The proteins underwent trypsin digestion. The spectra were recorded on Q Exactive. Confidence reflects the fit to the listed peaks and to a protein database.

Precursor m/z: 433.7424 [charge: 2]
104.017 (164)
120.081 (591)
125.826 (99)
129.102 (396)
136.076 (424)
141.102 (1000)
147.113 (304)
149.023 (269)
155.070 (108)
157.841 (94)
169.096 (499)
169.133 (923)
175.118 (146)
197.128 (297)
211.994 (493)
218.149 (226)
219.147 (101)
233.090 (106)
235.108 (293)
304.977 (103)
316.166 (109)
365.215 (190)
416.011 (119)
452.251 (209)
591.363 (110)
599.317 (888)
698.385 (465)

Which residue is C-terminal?
K (lysine).

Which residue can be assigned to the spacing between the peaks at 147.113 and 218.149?
Peak-to-peak difference 71.036; matches alanine (A), residue mass 71.037.

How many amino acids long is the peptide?
Its length is 8 residues.

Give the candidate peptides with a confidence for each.
APVFSFAK
Est. probability: 0.99

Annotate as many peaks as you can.
mz,ion
120.081,Imm-F
129.102,y_1-H2O
141.102,a_2
147.113,y_1
169.096,b_2
169.133,internal PV-CO
197.128,internal PV
218.149,y_2
235.108,internal FS
365.215,y_3
452.251,y_4
599.317,y_5
698.385,y_6

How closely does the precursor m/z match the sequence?
The calculated m/z equals 433.7422; accordingly, the error equals +0.5 ppm.

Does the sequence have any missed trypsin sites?
Zero missed sites.

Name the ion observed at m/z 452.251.
The peak at m/z 452.251 belongs to y_4, i.e. the last 4 residues (SFAK), charge 1+.

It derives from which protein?
Carbamoyl phosphate synthase pyrimidine-specific large chain (pyrAB, P25994), residues 885 to 892.